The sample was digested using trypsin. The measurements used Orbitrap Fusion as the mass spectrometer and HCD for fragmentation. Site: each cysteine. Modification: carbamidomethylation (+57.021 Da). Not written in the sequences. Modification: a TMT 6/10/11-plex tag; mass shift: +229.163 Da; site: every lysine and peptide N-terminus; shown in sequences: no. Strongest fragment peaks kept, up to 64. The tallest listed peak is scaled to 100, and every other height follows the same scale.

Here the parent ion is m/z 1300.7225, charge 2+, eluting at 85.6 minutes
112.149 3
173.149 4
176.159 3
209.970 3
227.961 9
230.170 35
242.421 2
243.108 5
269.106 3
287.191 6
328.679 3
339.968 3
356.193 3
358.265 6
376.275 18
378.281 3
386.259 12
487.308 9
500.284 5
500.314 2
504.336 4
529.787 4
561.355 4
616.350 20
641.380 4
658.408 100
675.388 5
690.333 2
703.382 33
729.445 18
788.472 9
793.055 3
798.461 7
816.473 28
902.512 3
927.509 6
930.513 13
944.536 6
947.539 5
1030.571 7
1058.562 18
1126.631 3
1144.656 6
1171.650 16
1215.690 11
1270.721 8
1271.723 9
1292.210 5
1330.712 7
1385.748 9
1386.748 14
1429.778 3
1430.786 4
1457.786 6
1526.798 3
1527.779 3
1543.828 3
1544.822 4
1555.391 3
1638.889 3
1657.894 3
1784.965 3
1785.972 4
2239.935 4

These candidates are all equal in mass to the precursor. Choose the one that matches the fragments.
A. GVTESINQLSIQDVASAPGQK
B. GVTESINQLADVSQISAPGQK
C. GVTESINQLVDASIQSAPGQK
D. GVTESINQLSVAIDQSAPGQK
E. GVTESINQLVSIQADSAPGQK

It is C, GVTESINQLVDASIQSAPGQK. Looking at matched b and y ions, we get 16 for A, 18 for B, 23 for C, 17 for D and 18 for E.

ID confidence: almost certain, 99%
Ions assigned: intact tag at 230.170, int(NQ) at 243.108, b1+ at 287.191, int(INQ) at 356.193, a2+ at 358.265, y1+ at 376.275, b2+ at 386.259, b3+ at 487.308, y2+ at 504.336, y3+ at 561.355, b4+ at 616.350, y4-NH3+ at 641.380, y4+ at 658.408, a5+ at 675.388, b5+ at 703.382, y5+ at 729.445, a6+ at 788.472, b6-H2O+ at 798.461, b6+ at 816.473, a7+ at 902.512, y7-NH3+ at 927.509, b7+ at 930.513, y7+ at 944.536, a8+ at 1030.571, b8+ at 1058.562, y9-H2O+ at 1126.631, y9+ at 1144.656, b9+ at 1171.650, y10+ at 1215.690, b10+ at 1270.721, b10+ M+1 at 1271.723, p-NH3++ at 1292.210, y11+ at 1330.712, b11+ at 1385.748, b11+ M+1 at 1386.748, y12+ at 1429.778, y12+ M+1 at 1430.786, b13-NH3+ at 1526.798, b13+ at 1543.828, b13+ M+1 at 1544.822, b14-H2O+ at 1638.889, b15+ at 1784.965, b15+ M+1 at 1785.972